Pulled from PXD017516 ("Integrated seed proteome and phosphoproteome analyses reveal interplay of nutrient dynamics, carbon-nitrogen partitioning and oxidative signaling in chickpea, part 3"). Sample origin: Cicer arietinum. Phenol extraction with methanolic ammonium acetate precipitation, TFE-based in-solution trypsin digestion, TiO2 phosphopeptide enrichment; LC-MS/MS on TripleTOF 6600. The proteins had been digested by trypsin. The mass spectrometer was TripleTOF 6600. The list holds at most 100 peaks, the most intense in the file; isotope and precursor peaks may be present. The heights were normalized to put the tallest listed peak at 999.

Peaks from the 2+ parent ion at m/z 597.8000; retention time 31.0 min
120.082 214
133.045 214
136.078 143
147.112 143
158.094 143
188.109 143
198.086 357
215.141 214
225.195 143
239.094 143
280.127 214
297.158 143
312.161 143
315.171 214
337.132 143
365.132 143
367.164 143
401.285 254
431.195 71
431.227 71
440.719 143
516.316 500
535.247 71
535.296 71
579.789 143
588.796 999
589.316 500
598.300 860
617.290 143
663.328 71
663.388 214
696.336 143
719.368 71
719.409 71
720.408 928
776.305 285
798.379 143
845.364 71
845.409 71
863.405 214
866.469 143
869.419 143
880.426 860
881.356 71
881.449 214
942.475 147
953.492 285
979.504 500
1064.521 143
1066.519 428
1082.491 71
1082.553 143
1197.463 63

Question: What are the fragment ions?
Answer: 120.08: imm F | 158.09: y1-NH3 | 198.09: b2-H2O | 297.16: b3-H2O | 315.17: b3 | 401.29: y3 | 440.72: y7^2 | 516.32: y4 | 588.80: precursor-H2O^2 | 663.39: y5 | 720.41: y6 | 776.31: b7-H2O | 863.41: y7-NH3 | 880.43: y7 | 979.50: y8 | 1066.52: y9

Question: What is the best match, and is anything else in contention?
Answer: QSVC(+57.02)GFDLLR
Assignment confidence: firm, 99%
Competing matches: nothing close

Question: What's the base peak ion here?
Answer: m/z 588.796, ion precursor-H2O^2, the whole peptide after loss of water.